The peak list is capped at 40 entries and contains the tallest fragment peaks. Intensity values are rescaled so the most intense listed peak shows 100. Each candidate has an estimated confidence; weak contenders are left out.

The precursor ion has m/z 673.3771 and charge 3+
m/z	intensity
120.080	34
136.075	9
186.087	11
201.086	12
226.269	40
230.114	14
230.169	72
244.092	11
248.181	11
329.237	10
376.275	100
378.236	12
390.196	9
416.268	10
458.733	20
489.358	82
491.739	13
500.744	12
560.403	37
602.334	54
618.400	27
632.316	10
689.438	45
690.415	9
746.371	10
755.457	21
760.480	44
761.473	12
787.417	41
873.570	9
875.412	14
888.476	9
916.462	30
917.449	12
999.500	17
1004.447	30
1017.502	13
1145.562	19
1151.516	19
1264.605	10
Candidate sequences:
1) [TMT6plex]-VSGEANETQIAEALK[TMT6plex] [0.99]
Modified residues: a TMT 6/10/11-plex tag on the N-terminus and a TMT 6/10/11-plex tag on K15; Chemical formula: C81[13C]8H150N20[15N]2O30; Error: -0.1 ppm; From protein: Protein zyg-11 homolog B (ZYG11B, Q9C0D3); Location: 318-332; Taxon: Homo sapiens; Order not fixed by the main ion series: G3-E4, A5-N6
Assigned peaks: 376.275 y1, 489.358 y2, 230.169 tag ion, 602.334 b4, 689.438 y4, 760.480 y5, 787.417 b6, 560.403 y3, 916.462 b7, 1145.562 b9, 999.500 b8-H2O, 230.114 int. TQ, 1017.502 b8, 201.086 int. EA, 186.087 int. AN, 244.092 int. NE, 416.268 b2, 329.237 b1, 873.570 y6

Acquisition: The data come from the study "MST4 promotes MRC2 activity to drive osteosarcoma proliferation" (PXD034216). Species sampled: Homo sapiens. Digestion of the proteins employed trypsin. Instrument and fragmentation method: Orbitrap Fusion, HCD.